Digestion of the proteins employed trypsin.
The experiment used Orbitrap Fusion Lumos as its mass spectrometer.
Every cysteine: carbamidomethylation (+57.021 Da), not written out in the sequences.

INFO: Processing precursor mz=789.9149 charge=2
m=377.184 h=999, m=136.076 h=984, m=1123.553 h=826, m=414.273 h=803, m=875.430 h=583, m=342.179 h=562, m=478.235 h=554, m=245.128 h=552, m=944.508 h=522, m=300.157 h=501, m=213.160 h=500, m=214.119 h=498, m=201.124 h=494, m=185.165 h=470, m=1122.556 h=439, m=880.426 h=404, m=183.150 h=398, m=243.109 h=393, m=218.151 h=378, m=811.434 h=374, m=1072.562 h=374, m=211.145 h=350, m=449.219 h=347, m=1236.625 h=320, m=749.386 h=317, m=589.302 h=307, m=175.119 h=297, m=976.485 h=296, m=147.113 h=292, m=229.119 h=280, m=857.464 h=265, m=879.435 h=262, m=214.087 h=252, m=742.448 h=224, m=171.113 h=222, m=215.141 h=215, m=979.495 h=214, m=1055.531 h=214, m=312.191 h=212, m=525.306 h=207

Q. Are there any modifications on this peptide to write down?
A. Yes. Modification(s): oxidation on M4.

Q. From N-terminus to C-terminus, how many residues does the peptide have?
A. 15 amino acid residues.

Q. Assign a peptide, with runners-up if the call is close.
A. VLFM[Oxidation]QSDGGLTPVAK
Probability correct: 0.99

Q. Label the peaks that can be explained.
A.
- 147.113: y1
- 185.165: a2
- 201.124: y2-NH3
- 213.160: b2
- 218.151: y2
- 312.191: int(LTP)
- 414.273: y4
- 742.448: y8
- 944.508: y10
- 1055.531: y11-NH3
- 1072.562: y11

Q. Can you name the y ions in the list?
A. y1, y2, y4, y8, y10 and y11.

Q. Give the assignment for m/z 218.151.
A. You are looking at y2 at m/z 218.151, which corresponds to the last 2 residues (AK), charge 1+.

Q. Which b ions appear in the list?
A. b2.

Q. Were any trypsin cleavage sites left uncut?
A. It has none.